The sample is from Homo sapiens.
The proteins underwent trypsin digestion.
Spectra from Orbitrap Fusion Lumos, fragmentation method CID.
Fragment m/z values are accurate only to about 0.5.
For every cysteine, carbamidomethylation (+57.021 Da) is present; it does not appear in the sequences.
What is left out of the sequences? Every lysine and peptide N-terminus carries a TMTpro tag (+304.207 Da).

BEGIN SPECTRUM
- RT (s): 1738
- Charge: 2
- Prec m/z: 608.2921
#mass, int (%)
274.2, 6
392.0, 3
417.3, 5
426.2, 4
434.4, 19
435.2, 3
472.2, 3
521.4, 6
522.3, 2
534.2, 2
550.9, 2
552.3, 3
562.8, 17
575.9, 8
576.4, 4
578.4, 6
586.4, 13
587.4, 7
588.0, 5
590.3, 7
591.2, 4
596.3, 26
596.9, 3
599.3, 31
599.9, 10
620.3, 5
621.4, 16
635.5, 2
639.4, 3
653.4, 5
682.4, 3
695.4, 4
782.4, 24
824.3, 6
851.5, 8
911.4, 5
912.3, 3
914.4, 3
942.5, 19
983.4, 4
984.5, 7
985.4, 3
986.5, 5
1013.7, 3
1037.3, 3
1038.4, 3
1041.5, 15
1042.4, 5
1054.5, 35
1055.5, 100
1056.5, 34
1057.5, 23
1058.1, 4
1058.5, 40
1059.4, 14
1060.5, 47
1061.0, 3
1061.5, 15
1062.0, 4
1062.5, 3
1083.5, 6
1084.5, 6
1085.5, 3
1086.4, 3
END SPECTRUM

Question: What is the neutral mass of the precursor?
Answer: That works out to 1214.570 Da: (m/z − 1.00728) × 2.

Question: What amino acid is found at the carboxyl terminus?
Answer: R = arginine.

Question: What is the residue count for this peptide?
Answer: 7 residues in total.

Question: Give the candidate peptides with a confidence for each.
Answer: SCTECVR, probability 0.99

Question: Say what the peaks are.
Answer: 274.2 -> y2, 417.3 -> y3-NH3, 434.4 -> y3, 435.2 -> y3 iso1, 534.2 -> b2-H2O, 552.3 -> b2, 599.3 -> parent-H2O++, 653.4 -> b3, 782.4 -> b4, 824.3 -> y6, 914.4 -> a5, 942.5 -> b5, 1041.5 -> b6, 1042.4 -> b6 iso1